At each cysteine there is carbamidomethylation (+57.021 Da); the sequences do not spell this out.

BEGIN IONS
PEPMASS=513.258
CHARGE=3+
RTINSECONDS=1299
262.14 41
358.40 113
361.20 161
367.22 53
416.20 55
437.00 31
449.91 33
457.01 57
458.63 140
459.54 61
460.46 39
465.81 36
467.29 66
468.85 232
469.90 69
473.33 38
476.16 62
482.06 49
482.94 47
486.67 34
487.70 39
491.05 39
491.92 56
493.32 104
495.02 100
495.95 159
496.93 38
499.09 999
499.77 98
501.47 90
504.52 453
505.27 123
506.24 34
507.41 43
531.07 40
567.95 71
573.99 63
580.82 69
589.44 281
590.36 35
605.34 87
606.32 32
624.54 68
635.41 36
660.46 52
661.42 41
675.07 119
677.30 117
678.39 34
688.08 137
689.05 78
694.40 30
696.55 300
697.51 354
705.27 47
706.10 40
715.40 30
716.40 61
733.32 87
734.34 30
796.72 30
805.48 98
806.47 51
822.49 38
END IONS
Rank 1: [Carbamyl]-TGVRGYKQEDVDK, probability 0.85
Mods: carbamylation on the N-terminus
Calculated mass: 1536.7532 Da
Explained intensity: 31%
Backbone bonds with an ion: 8 of 12
Order taken from the database: G2-Y6
Peak labels: y2 = 262.14; y3 = 361.20; y4 = 476.16; y5 = 605.34; y6 = 733.32; y6++ = 367.22; y12++ = 697.51; b6 = 677.30; b7 = 805.48; b8++ = 467.29; b10++ = 589.44; b12++ = 696.55; y6-H2O++ = 358.40; y5 M+1 = 606.32; b6 M+1 = 678.39; y6 M+1 = 734.34; b7 M+1 = 806.47

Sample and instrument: Sample source (organism): Bacillus subtilis subsp. subtilis str. 168. Conditions of this sample: strain: 168 trp+; material: cells; extract: Lys-C digest; method: LTQ Orbitrap Elite, CID. Fragmentation | CID. Fragment masses are of low resolution, good to about 0.5 m/z.